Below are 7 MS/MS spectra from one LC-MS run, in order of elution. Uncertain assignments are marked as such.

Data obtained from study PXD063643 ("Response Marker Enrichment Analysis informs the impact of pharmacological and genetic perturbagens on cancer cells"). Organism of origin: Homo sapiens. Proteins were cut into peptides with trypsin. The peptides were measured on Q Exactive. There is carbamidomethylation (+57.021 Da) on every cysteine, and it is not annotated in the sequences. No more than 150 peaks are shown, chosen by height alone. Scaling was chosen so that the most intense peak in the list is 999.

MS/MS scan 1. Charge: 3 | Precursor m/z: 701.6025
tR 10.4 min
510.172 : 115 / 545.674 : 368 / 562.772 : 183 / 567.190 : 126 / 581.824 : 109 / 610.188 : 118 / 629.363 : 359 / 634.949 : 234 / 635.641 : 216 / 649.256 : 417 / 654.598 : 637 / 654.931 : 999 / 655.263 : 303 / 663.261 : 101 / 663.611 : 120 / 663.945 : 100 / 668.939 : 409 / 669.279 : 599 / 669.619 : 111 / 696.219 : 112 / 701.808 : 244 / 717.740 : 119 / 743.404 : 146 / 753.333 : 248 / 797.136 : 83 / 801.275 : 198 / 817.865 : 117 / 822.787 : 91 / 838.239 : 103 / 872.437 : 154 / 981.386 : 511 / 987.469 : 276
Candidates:
#1 AS(ph)DDEHDEHDENGATGPVK (prob. 0.90)
Mass error: -0.3 ppm
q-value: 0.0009
Measured neutral mass: 2101.786 Da
Peptide ends: one end was not made by the enzyme
Matched peaks:
mz,ion
669.28,parent-98^3 M+1
668.94,parent-98^3
629.36,y7
987.47,y10
753.33,y14^2
562.77,y11^2
872.44,y9
743.40,y8
567.19,b10-98^2
817.87,y15^2
669.62,parent-98^3 M+2

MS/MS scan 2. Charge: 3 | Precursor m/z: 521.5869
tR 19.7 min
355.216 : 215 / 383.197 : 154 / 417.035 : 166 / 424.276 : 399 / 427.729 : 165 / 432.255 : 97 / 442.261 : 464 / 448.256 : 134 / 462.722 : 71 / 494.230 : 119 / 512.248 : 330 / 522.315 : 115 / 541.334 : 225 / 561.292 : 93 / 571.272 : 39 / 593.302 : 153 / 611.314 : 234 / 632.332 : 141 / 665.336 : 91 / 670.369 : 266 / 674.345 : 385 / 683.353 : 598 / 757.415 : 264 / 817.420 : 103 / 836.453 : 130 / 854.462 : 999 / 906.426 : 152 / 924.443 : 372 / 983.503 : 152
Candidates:
#1 VGS(ph)QKEPSEVPTPK (prob. 0.99)
Mass error: -0.0 ppm
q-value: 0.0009
Measured neutral mass: 1561.739 Da
Peptide ends: one end was not made by the enzyme
Matched peaks:
mz,ion
854.46,y8
683.35,y13-98^2
442.26,y4
924.44,b9-98
670.37,y6
757.42,y7
611.31,b6-98
541.33,y5
427.73,y8^2
983.50,y9
836.45,y8-18
462.72,b9-98^2

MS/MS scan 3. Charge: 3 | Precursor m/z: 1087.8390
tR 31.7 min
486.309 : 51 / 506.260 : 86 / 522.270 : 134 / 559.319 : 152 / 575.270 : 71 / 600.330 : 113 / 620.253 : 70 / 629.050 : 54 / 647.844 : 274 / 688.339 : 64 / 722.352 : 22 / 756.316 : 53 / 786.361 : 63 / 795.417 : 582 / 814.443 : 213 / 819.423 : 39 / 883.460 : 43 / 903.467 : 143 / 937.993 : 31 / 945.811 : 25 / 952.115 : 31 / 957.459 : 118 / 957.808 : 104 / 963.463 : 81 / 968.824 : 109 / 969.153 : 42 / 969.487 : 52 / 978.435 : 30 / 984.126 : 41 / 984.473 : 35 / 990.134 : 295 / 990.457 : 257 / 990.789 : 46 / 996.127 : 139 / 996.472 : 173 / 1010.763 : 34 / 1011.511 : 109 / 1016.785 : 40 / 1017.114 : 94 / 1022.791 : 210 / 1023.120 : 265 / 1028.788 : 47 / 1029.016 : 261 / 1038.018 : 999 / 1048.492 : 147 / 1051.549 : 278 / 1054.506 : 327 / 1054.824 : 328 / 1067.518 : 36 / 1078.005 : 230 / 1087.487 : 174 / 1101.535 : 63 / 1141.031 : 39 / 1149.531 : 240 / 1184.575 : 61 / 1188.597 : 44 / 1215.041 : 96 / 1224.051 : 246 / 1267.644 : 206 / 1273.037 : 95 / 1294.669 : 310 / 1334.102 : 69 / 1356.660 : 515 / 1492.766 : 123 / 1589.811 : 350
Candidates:
#1 KASVVDPSTESSPAPQEGSEQPAS(ph)PASPLSSR with an M+1 precursor (prob. 0.85)
#2 another sequence or form (prob. 0.15)
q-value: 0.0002
Measured neutral mass: 3260.495 Da (M+1 peak)
Matched peaks:
mz,ion
1356.66,b14
1054.82,parent-98^3
1051.55,y11-98
1224.05,b24^2
1149.53,y11
814.44,y8
559.32,y5
600.33,b6
1215.04,b24-18^2
575.27,y11^2
1101.54,b11
1188.60,b12
883.46,y9-98

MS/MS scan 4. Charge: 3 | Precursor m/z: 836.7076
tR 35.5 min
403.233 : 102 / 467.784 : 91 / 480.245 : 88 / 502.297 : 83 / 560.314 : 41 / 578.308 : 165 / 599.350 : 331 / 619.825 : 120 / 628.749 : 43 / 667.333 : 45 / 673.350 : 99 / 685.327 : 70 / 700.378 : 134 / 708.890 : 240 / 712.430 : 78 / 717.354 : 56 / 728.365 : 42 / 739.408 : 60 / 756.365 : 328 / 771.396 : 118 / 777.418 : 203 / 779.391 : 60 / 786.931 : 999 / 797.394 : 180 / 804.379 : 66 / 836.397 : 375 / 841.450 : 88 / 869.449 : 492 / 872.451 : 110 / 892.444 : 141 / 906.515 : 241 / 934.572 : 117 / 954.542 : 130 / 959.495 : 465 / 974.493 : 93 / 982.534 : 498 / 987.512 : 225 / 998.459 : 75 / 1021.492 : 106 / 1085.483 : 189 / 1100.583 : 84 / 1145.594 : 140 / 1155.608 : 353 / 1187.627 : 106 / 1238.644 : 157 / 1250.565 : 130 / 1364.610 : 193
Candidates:
#1 YIKENS(ph)PCVT(ph)PVSTATHSLSR with an M+1 precursor (prob. 0.90)
Measured neutral mass: 2507.101 Da (M+1 peak)
Matched peaks:
mz,ion
959.50,y9
1155.61,y11
578.31,y11^2
1238.64,y12-98
700.38,y6
619.83,y12-98^2
771.40,y7
872.45,y8
480.25,y9^2
717.35,b6-98

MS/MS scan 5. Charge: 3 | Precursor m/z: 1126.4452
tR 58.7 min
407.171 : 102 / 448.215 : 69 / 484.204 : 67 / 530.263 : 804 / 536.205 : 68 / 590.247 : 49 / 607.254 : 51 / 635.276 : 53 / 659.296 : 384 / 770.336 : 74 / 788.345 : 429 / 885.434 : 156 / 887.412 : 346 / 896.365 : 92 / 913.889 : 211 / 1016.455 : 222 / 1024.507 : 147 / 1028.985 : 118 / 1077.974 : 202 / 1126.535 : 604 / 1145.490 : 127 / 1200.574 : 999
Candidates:
#1 YQDEVFGGFVT(ph)EPQEES(ph)EEEVEEPEER with an M+1 precursor (prob. 0.90)
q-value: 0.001
Measured neutral mass: 3376.314 Da (M+1 peak)
Matched peaks:
mz,ion
530.26,y4
788.35,y6
659.30,y5
887.41,y7
1016.46,y8
913.89,y15-98^2
1145.49,y9
896.37,b8
770.34,y6-18
536.21,b4
484.20,int(EPQE)
635.28,b5

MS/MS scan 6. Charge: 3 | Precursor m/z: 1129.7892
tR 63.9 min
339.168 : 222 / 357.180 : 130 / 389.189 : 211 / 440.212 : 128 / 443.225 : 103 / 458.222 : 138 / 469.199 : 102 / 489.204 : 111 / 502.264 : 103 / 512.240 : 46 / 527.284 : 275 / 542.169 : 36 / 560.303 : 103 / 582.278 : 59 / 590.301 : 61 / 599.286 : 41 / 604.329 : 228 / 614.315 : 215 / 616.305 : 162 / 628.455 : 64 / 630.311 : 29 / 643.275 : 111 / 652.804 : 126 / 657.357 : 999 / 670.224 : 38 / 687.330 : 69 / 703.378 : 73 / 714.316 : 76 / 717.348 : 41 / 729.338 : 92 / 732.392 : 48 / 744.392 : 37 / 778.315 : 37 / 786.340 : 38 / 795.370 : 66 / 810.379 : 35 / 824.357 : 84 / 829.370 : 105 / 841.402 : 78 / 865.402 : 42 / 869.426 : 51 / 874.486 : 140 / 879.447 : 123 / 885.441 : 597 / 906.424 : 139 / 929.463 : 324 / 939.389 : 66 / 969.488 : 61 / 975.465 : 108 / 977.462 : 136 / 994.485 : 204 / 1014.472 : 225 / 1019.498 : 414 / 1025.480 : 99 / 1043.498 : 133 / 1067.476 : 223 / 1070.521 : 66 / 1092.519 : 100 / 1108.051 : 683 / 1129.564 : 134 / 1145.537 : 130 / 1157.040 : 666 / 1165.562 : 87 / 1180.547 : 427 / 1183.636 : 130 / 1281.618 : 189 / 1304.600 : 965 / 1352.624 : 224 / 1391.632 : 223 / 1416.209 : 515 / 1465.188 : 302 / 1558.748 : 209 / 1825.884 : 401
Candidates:
#1 ALS(ph)EEM(ox)ADTLEEGSAS(ph)PTSPDYSLDSPGPEK with an M+1 precursor (prob. 0.50)
#2 ALSEEM(ox)ADT(ph)LEEGSAS(ph)PTSPDYSLDSPGPEK with an M+1 precursor (prob. 0.25)
#3 ALSEEM(ox)ADTLEEGS(ph)AS(ph)PTSPDYSLDSPGPEK with an M+1 precursor (prob. 0.10)
#4 another sequence or form (prob. 0.15)
Measured neutral mass: 3386.346 Da (M+1 peak)
Matched peaks (best match):
mz,ion
1304.60,y12
929.46,y9
527.28,y5
1391.63,y13
614.32,y6
652.80,y12^2
1092.52,y10
729.34,y7
795.37,y15^2
512.24,b5-98
865.40,y17-98^2

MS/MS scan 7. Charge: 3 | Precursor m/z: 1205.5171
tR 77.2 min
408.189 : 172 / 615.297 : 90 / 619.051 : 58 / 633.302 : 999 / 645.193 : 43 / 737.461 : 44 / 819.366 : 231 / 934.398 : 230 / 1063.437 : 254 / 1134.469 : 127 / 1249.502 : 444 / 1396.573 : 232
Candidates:
#1 GLLGTS(ph)LLLDTVESESDDEYFDAEDGEPQTCK with an M+1 precursor (prob. 0.35)
#2 GLLGT(ph)SLLLDTVESESDDEYFDAEDGEPQTCK with an M+1 precursor (prob. 0.15)
#3 GLLGTSLLLDTVESES(ph)DDEYFDAEDGEPQTCK with an M+1 precursor (prob. 0.15)
#4 GLLGTSLLLDTVES(ph)ESDDEYFDAEDGEPQTCK with an M+1 precursor (prob. 0.15)
#5 another sequence or form (prob. 0.20)
Measured neutral mass: 3613.529 Da (M+1 peak)
Matched peaks (best match):
mz,ion
633.30,y5
1249.50,y11
1063.44,y9
1396.57,y12
819.37,y7
934.40,y8
408.19,y3
1134.47,y10
615.30,y5-18
737.46,b8-98